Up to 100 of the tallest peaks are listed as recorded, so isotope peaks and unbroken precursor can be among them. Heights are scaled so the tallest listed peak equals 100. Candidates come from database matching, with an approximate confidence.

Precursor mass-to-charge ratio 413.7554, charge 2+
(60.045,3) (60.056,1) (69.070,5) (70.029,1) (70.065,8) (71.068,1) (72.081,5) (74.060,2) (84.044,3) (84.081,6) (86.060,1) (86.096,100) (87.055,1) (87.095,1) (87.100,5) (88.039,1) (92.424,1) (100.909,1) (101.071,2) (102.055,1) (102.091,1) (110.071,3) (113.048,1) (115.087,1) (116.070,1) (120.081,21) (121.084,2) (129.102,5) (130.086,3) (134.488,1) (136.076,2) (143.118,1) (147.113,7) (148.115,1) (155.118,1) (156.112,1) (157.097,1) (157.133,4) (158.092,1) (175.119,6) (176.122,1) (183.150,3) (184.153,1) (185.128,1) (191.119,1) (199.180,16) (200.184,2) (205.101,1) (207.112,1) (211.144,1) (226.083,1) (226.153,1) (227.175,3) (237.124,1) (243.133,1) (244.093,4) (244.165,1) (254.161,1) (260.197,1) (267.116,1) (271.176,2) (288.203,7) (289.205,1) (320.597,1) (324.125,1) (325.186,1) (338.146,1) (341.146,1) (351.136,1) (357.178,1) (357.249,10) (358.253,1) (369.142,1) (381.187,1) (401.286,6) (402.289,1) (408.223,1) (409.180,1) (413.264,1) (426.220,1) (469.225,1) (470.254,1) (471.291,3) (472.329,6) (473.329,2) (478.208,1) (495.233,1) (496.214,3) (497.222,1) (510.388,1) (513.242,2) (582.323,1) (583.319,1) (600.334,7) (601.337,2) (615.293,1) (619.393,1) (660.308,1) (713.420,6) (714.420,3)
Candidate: ILENPIK (very high, 99%)
Elemental formula: C38H67N9O11
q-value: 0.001
Protein match: DEAD-box ATP-dependent RNA helicase RhpA (rhpA, O25029)
Taxon: Helicobacter pylori
Residues whose order the peaks leave open: none
Peak annotations:
- 70.065: P immonium
- 71.068: P immonium 13C
- 84.044: E-H2O immonium
- 84.081: K-NH3 immonium
- 86.096: L/I immonium
- 87.055: N immonium
- 87.100: L/I immonium 13C
- 102.055: E immonium
- 129.102: y1-H2O
- 130.086: y1-NH3
- 147.113: y1
- 148.115: y1 13C
- 183.150: int(PI-CO)
- 184.153: int(PI-CO) 13C
- 199.180: a2
- 200.184: a2 13C
- 211.144: int(PI)
- 226.083: int(EN-H2O)
- 227.175: b2
- 243.133: int(LE)
- 244.093: int(EN)
- 260.197: y2
- 325.186: int(NPI)
- 341.146: int(ENP)
- 357.178: int(LEN)
- 357.249: y3
- 358.253: y3 13C
- 471.291: y4
- 582.323: y5-H2O
- 600.334: y5
- 601.337: y5 13C
- 713.420: y6
- 714.420: y6 13C

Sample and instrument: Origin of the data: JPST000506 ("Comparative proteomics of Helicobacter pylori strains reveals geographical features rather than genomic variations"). Recorded for this sample: organism: Helicobacter pylori. The proteins were cleaved with trypsin.